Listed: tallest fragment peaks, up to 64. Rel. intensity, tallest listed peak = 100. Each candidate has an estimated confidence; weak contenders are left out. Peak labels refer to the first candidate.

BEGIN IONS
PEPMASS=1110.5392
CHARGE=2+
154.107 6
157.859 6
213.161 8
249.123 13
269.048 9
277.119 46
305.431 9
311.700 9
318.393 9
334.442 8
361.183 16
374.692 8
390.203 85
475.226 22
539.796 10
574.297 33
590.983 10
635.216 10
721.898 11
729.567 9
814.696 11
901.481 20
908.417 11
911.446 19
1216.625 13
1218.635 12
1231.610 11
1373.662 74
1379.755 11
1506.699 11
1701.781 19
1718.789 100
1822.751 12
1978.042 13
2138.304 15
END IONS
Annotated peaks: 361.183 -> y3 +GER | 475.226 -> y4 +N | 574.297 -> y5 +V | 901.481 -> y8 +DLV | 1373.662 -> y12 | 277.119 -> b2 +FE | 390.203 -> b3 +L | 249.123 -> a2 | 213.161 -> int(LV)
Peptide call: FELINTEDLEDDLVVNGER (prob. 0.90)
Modifications: none
Formula: C95H150N24O37
Share of listed intensity explained: 46%
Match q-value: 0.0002
From protein: Ribosome quality control complex subunit TCF25 (Tcf25, Q8R3L2)
Species: Mus musculus
Neutral mass: 2219.064 Da
Order taken from the database: F1-E2, I4-E7, D8-D11, D12-V14, G17-R19

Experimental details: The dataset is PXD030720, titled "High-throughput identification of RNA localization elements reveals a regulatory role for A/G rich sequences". The sample material stems from Mus musculus. Sample details: material: RNA pull-down eluate from differentiated neuronal cell lysate; extract: desthiobiotinylated RNA affinity purification. The peptides come from proteins digested with trypsin. The mass spectrometer was Q Exactive HF. The peak lists were processed by MaxQuant, which moves fragments of known charge to their 1+ m/z.